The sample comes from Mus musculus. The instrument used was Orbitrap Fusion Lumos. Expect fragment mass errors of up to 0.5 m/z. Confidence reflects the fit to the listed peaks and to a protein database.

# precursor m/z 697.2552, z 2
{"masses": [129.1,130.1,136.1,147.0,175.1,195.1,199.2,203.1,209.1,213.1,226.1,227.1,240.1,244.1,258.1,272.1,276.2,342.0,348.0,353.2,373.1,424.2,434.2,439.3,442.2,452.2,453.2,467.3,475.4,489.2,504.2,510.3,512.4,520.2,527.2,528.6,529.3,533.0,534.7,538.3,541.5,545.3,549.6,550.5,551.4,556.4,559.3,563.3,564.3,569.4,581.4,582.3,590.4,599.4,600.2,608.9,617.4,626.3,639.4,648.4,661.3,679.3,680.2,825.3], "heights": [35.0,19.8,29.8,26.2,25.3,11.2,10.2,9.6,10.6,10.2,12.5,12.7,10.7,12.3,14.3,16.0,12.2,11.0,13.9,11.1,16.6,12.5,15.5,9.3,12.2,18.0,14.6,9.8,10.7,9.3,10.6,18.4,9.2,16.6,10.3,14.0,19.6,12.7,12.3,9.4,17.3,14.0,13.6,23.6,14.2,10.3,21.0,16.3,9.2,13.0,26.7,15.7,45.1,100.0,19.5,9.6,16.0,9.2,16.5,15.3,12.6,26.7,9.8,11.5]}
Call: ETES[Phospho]GRNS[Phospho]PEK
Match probability: 0.85
Close rivals: ET[Phospho]ESGRNS[Phospho]PEK - 0.10
Chemical formula: C48H82N16O28P2 | Precursor mass error: -0.1 ppm | Share of listed intensity explained: 16% | Backbone bonds with an ion: 4 of 10 | From protein: TBC1 domain family member 8B (Tbc1d8b, A3KGB4) | Protein positions: 945-955 | Protein's organism: Mus musculus | Order taken from the database: E1-S4, G5-S8
Labelled peaks under the best match: 129.1 (y_1-H2O) | 147.0 (y_1) | 373.1 (y_3) | 648.4 (p-H3PO4^2+) | 442.2 (y_4-H3PO4) | 276.2 (y_2) | 342.0 (b_3-H2O) | 556.4 (y_5-H3PO4) | 527.2 (b_4) | 213.1 (b_2-H2O) | 203.1 (a_2)